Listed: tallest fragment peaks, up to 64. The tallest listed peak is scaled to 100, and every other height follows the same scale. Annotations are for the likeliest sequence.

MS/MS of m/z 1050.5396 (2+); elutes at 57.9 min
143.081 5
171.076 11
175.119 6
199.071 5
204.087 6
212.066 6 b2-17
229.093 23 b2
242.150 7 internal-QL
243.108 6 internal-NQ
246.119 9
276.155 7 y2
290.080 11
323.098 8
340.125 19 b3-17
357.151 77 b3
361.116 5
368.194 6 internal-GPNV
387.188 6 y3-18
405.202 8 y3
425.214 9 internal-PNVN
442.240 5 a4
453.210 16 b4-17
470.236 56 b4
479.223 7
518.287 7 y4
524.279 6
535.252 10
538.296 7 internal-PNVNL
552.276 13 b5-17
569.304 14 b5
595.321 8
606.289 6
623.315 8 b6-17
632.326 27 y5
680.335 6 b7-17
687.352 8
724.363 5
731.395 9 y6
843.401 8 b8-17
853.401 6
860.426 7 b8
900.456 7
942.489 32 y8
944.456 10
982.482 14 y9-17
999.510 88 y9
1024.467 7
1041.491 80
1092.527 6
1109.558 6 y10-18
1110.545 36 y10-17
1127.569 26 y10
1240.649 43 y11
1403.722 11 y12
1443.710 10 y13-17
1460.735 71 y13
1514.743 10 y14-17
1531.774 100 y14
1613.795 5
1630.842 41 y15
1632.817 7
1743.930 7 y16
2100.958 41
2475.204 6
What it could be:
  NNQLVAGYLQGPNVNLEEK, probability 99%
Precursor error: -0.0 ppm
Intensity explained: 75%
Bond coverage: 15 of 18
From protein: Interleukin-1 receptor antagonist protein (IL1RN, P18510)
Residues: 52-70
Observed mass: 2099.065 Da
Stretches of unproven order: P12-N13, E18-K19

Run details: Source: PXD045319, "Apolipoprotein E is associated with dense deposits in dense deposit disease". Sample organism: Homo sapiens. FFPE kidney sections; glomeruli laser-microdissected, heat-extracted in Tris/zwittergent, reduced (TCEP), alkylated, trypsin/LysC digested; nanoLC C18 80-min gradient, DDA on Orbitrap Exploris 480 or Q Exactive HF. Conditions of this sample: material: laser-microdissected glomeruli (FFPE kidney biopsy); clinical group: dense deposit disease. Digestion protease: trypsin.